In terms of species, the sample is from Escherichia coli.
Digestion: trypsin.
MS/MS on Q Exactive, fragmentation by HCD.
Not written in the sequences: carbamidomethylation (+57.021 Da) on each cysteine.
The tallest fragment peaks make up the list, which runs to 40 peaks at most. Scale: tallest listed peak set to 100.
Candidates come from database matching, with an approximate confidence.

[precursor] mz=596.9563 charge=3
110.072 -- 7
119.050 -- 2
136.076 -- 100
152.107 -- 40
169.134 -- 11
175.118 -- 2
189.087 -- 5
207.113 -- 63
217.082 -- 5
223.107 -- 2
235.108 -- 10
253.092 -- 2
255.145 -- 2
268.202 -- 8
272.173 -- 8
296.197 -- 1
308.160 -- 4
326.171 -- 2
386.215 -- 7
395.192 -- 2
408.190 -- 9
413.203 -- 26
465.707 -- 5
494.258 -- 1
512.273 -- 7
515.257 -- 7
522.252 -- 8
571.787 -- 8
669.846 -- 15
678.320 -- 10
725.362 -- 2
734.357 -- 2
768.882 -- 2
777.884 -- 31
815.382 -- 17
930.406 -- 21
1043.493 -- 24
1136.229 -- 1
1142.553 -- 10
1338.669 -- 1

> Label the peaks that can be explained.
y1 175.12; y2 272.17; y3 386.22; y4 515.26; y5 678.32; y6 815.38; y6(2+) 408.19; y7 930.41; y7(2+) 465.71; y8 1043.49; y8(2+) 522.25; y9 1142.55; y9(2+) 571.79; y10 1338.67; y10(2+) 669.85; y11(2+) 734.36; y12(2+) 777.88; b2 235.11; y2-NH3 255.15; y11-H2O(2+) 725.36; y12-H2O(2+) 768.88; a2 207.11; internal-SE-CO 189.09; internal-SE 217.08; internal-DH 253.09; internal-K[Crotonyl]V-CO 268.20; internal-K[Crotonyl]V 296.20; internal-EK[Crotonyl]-H2O 308.16; internal-EK[Crotonyl] 326.17; internal-SEK[Crotonyl]-H2O 395.19; internal-SEK[Crotonyl] 413.20; internal-SEK[Crotonyl]V 512.27; imm(H) 110.07; imm(Y) 136.08

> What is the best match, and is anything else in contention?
{"AYSEK[Crotonyl]VIDHYENPR": "99%"}

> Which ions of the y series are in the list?
y1, y2, y3, y4, y5, y6, y7, y8, y9, y10, y11 and y12.